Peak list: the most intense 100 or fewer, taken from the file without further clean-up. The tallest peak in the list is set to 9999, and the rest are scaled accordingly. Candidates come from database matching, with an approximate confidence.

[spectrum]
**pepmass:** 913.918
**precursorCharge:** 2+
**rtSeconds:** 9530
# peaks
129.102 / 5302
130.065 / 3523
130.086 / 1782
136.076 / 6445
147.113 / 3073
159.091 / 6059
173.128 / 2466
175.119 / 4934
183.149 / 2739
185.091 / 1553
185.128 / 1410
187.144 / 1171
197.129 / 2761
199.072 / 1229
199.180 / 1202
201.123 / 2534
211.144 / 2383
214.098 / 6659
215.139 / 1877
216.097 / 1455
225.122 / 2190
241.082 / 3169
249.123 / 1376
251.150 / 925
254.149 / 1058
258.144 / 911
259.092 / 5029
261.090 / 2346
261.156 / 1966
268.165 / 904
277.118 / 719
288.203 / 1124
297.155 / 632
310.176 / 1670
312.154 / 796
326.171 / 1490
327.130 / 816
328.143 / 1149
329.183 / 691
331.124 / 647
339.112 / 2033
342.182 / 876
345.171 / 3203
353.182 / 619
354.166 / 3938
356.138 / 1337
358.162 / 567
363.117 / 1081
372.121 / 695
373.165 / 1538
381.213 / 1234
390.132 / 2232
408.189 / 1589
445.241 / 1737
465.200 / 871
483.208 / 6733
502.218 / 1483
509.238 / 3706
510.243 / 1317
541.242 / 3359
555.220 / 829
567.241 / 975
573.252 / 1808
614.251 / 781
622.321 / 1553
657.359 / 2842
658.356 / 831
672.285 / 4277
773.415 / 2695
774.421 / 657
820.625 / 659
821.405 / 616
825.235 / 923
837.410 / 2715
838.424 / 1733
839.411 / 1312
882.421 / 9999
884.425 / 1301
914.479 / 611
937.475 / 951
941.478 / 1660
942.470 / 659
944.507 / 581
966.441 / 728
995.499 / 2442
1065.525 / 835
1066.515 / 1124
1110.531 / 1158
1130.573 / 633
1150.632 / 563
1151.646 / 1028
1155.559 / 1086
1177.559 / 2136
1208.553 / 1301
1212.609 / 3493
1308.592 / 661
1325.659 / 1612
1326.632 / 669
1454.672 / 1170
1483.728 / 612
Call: WWENTDLPIMC(+57.02)AYK
Posterior probability: 99%
Monoisotopic mass: 1825.8168 Da
Cleavages seen: 9 of 13
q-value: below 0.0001
Residues whose order the peaks leave open: E3-T5, P8-I9
Peak identities:
y1-H2O 129.102
y1-NH3 130.086
imm(Y) 136.076
y1 147.113
imm(W) 159.091
y2 310.176
int(DLP) 326.171
int(NTD) 331.124
int(PIM) 342.182
a2 345.171
int(MC(+57.02)A) 363.117
b2 373.165
y3 381.213
int(PIMC(+57.02)) 502.218
y4 541.242
int(PIMC(+57.02)A) 573.252
y5 672.285
y7 882.421
y8 995.499
y9 1110.531
b9 1155.559
y11-NH3 1308.592
y12 1454.672

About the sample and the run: This one is from Schistosoma mansoni. Conditions of this sample: material: male head; time: adult, 45 days after mouse infection; sex: male. Protease used: trypsin.